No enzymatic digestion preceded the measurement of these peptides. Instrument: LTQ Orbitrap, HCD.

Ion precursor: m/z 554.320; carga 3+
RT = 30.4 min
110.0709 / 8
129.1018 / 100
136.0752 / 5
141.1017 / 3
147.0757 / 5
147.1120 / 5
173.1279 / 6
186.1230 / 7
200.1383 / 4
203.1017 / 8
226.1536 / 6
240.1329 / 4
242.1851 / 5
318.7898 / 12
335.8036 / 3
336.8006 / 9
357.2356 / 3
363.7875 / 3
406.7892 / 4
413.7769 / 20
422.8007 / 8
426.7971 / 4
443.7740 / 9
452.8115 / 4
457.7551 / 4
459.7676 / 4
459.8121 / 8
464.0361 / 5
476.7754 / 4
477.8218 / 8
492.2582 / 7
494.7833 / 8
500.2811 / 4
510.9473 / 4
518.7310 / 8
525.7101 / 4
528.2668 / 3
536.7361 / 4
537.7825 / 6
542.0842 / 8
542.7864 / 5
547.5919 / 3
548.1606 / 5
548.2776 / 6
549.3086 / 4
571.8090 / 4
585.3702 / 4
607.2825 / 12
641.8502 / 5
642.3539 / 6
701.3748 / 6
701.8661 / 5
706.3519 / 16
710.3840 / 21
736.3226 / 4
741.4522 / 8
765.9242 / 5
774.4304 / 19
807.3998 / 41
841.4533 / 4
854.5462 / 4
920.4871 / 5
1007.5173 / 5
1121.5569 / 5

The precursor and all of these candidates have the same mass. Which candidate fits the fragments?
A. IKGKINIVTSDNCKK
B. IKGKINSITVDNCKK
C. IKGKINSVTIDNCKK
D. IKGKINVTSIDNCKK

B, IKGKINSITVDNCKK. Matches (b and y ions) = 8 for A, 13 for B, 10 for C and 10 for D.

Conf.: 0.99
Ion assignments: y1 = 147.1120, y4 = 492.2582, y5 = 607.2825, y6 = 706.3519, y7 = 807.3998, y8 = 920.4871, y9 = 1007.5173, y10 = 1121.5569, y13++ = 710.3840, y14++ = 774.4304, b2 = 242.1851, b7 = 741.4522, b8 = 854.5462, y1-H2O = 129.1018, y13-H2O++ = 701.3748, y13-NH3++ = 701.8661, y14-NH3++ = 765.9242, b3-H2O++ = 141.1017